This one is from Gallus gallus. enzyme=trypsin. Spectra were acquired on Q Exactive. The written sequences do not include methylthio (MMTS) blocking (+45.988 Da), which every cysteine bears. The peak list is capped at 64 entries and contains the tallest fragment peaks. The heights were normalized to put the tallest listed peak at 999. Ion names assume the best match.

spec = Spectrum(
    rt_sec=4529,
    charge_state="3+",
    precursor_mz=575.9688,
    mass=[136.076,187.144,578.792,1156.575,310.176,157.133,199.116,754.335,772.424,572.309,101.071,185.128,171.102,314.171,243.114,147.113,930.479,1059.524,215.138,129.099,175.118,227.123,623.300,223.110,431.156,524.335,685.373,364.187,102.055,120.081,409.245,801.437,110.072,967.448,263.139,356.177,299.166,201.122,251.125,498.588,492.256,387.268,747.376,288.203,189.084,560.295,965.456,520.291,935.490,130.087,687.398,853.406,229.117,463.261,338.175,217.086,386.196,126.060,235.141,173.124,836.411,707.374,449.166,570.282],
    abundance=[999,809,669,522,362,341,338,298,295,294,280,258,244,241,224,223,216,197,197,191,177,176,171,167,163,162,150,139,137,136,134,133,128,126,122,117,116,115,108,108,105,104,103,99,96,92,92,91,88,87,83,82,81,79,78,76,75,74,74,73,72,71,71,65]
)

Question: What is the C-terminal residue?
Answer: Arginine, symbol R.

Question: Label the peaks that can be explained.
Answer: {"175.118": "y1", "288.203": "y2", "387.268": "y3", "524.335": "y4", "687.398": "y5", "801.437": "y6", "930.479": "y7", "1059.524": "y8", "1156.575": "y9", "578.792": "y9²⁺", "215.138": "b2", "747.376": "y12-H2O²⁺", "187.144": "a2", "101.071": "imm(Q)", "102.055": "imm(E)", "110.072": "imm(H)", "136.076": "imm(Y)"}

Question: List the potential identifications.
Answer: TLQNLPEENYHVLR - confident, 99%
Probable second peptide in the scan: ESYSIYVYK (2+), giving y1 147.113, y2 310.176, y3 409.245, y4 572.309, y6 772.424, y7 935.490